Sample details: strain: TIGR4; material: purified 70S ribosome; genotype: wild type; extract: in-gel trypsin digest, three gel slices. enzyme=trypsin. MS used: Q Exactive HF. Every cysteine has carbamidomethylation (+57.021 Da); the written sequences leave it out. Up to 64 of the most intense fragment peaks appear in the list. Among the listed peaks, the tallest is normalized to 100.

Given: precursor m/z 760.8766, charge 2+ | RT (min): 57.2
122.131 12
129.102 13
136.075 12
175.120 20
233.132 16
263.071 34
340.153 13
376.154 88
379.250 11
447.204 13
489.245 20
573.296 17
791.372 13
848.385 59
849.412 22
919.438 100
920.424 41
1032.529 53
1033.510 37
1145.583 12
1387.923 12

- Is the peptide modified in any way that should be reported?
  Yes. Modification entry: oxidation on M3.

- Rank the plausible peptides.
  IDM[Oxidation]IIAGMSPTAER (confident)

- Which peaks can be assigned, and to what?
  - y1 +R, 175.120
- y5, 573.296
- y7 +MS, 791.372
- y8 +G, 848.385
- y9 +A, 919.438
- y10 +I, 1032.529
- y11 +I, 1145.583
- b3 +IDM[Oxidation], 376.154
- b4 +I, 489.245
- internal DM[Oxidation], 263.071

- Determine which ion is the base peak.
  mz=919.438; ion=y9; description=the last 9 residues (AGMSPTAER), charge 1+